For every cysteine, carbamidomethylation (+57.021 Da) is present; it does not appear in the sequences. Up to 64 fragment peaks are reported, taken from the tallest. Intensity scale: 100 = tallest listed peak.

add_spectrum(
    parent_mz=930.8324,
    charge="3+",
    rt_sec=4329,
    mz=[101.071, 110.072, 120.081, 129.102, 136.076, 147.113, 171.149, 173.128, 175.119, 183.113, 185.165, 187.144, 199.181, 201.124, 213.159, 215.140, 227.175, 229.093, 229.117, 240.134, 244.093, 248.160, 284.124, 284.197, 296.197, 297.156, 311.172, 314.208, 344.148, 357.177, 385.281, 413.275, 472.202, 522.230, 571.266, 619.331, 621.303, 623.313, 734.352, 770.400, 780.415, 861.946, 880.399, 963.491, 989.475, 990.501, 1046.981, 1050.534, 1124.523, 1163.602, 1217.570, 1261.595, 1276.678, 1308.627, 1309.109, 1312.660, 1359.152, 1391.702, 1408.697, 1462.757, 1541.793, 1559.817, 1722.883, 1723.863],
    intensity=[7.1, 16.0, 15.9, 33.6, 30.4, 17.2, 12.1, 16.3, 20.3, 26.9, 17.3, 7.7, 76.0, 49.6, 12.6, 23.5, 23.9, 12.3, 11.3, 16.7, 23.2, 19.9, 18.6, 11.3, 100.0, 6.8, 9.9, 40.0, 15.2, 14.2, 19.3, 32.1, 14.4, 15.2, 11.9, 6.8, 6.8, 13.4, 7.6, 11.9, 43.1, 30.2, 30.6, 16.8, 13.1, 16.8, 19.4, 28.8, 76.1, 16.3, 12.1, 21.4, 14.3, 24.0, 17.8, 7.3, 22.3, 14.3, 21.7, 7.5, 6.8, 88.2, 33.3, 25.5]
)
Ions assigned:
y1 147.11
y2 248.16
y5 619.33
y6 734.35
y8 963.49
y9 1050.53
y10 1163.60
y11 1276.68
y12 1391.70
y13 1462.76
y14 1559.82
y14^2 780.42
y15 1722.88
y15^2 861.95
y18^2 990.50
b2 201.12
b3 314.21
b4 413.28
y1-H2O 129.10
y14-H2O 1541.79
b2-H2O 183.11
b3-H2O 296.20
a2 173.13
a4 385.28
int(IV-CO) 185.17
int(TI-CO) 187.14
int(LL-CO) 199.18
int(IV) 213.16
int(TI) 215.14
int(LL) 227.18
int(NN) 229.09
int(DL) 229.12
int(PAD) 284.12
imm(Y) 136.08
Ranking:
#1 VTIVVNNAGTVYPADLLSTKDEEITK, 99%
Formula: C123H204N30O43 | Theoretical neutral mass: 2789.4699 Da | Mass error: +2.0 ppm | Explained intensity: 63% | Backbone bonds with an ion: 16 of 25 | Source protein: 17-beta-hydroxysteroid dehydrogenase 13 (HSD17B13, Q7Z5P4) | Protein positions: 114-139 | Taxon: Homo sapiens | Measured neutral mass: 2789.475 Da | Stretches of unproven order: V1-T2, V5-A8, G9-V11, T19-K20, E22-I24

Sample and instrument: Sample source (organism): Homo sapiens. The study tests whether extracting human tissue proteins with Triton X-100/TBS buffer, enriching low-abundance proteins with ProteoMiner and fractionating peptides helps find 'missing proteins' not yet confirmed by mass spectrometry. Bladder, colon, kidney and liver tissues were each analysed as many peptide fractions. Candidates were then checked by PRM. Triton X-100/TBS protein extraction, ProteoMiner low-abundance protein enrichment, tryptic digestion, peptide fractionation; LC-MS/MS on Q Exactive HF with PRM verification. Sample details: material: liver tissue; method: LC-MS/MS, Q Exactive HF. Fragmentation type: HCD.